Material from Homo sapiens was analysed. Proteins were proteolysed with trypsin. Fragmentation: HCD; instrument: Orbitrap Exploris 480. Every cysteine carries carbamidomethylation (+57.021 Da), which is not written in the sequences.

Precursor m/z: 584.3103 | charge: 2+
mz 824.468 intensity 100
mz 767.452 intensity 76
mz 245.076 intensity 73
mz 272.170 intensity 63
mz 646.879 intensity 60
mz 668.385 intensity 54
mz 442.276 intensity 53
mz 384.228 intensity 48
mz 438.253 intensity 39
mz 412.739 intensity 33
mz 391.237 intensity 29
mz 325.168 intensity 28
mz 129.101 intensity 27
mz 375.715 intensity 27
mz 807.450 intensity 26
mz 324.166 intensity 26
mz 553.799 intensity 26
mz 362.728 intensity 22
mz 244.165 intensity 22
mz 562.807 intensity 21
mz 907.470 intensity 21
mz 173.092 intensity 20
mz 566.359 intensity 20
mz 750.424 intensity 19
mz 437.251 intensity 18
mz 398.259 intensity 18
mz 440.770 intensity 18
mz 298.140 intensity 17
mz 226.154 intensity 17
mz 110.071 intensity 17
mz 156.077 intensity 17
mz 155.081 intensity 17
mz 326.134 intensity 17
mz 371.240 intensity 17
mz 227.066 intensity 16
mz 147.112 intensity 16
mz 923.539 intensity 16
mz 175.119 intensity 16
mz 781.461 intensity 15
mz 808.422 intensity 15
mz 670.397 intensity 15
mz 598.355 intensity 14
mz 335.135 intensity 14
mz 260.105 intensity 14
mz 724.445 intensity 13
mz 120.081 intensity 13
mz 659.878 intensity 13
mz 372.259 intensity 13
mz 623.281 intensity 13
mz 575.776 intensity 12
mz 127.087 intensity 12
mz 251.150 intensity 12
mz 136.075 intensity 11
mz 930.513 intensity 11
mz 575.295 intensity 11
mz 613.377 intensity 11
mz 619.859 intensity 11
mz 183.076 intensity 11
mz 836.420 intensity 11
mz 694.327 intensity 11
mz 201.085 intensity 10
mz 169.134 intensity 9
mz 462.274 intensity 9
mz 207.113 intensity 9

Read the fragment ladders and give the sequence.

Taking the precursor at m/z 584.3103 with its charge of 2+, we get a neutral mass of 1166.606 Da.

With water plus a proton (19.018) as the starting point, the y ladder from the C-terminus reads:
y1 175.119: +156.101 = R
y2 272.170: +97.051 = P
y3 371.240: +99.070 = V
y4 442.276: +71.036 = A
y5 613.377: +171.101 = K(+43.01)
y6 670.397: +57.020 = G
y7 767.452: +97.055 = P
y8 824.468: +57.016 = G
y9 923.539: +99.071 = V
Beyond the last y ion, up to the whole peptide (MH+): 244.07 = a gap that may be D + E, or M(+15.99) + P (this step gives no order)

The steps fix <gap 244.07>VGPGK(carb)AVPR, where a mass stands for residues that they leave open.

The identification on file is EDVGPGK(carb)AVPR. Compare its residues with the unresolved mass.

244.07 Da is ED, whose residues add up to 244.070.
Total: 1166.604 Da calculated, 1166.606 Da from the precursor.

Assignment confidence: 0.90
Fragment matches: 175.119 y1 +R; 272.170 y2 +P; 371.240 y3 +V; 442.276 y4 +A; 613.377 y5 +K(carb); 670.397 y6 +G; 767.452 y7 +P; 384.228 y7++; 824.468 y8 +G; 412.739 y8++; 923.539 y9 +V; 462.274 y9++; 245.076 b2 +ED; 750.424 y7-NH3; 375.715 y7-NH3++; 807.450 y8-NH3; 227.066 b2-H2O; 326.134 b3-H2O; 575.295 parent-H2O++; 127.087 int(GP-CO); 155.081 int(GP)